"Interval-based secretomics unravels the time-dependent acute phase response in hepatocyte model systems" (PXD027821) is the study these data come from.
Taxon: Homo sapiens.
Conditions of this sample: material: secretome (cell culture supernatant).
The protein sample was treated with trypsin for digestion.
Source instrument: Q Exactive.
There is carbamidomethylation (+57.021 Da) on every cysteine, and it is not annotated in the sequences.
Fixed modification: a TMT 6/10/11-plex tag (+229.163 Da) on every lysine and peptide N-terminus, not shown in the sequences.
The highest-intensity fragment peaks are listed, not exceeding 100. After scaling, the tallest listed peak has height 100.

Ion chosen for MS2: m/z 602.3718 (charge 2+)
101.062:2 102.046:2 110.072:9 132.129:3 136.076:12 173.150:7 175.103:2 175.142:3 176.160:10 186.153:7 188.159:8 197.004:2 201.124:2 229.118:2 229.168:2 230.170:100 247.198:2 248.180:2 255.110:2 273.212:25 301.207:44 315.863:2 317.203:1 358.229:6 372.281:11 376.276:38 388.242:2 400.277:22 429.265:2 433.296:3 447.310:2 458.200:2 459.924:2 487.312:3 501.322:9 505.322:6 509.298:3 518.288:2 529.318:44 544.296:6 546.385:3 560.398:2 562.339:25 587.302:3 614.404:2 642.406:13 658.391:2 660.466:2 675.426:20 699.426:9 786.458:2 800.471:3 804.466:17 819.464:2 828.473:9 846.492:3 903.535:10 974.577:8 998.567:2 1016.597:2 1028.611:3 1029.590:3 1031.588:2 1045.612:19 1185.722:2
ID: AVELGEK
ID confidence: 0.99
Modifications: only the fixed ones; Formula: C48[13C]8H96N10[15N]2O16; Monoisotopic mass: 1202.7276 Da; Error: +1.2 ppm; Intensity explained: 72%; Bonds covered: 6 of 6; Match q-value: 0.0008; Measured neutral mass: 1202.729 Da
Annotation:
| m/z | ion |
|---|---|
| 230.17 | cleaved tag |
| 301.21 | b1 |
| 529.32 | b3 |
| 376.28 | y1 |
| 562.34 | y3 |
| 273.21 | a1 |
| 400.28 | b2 |
| 675.43 | y4 |
| 804.47 | y5 |
| 642.41 | b4 |
| 372.28 | a2 |
| 903.54 | y6 |
| 828.47 | b6 |
| 501.32 | a3 |
| 699.43 | b5 |
| 505.32 | y2 |
| 800.47 | a6 |
| 487.31 | y2-H2O |
| 614.40 | a4 |
| 786.46 | y5-H2O |
| 658.39 | y4-NH3 |
| 229.12 | int VE |
| 201.12 | int VE-CO |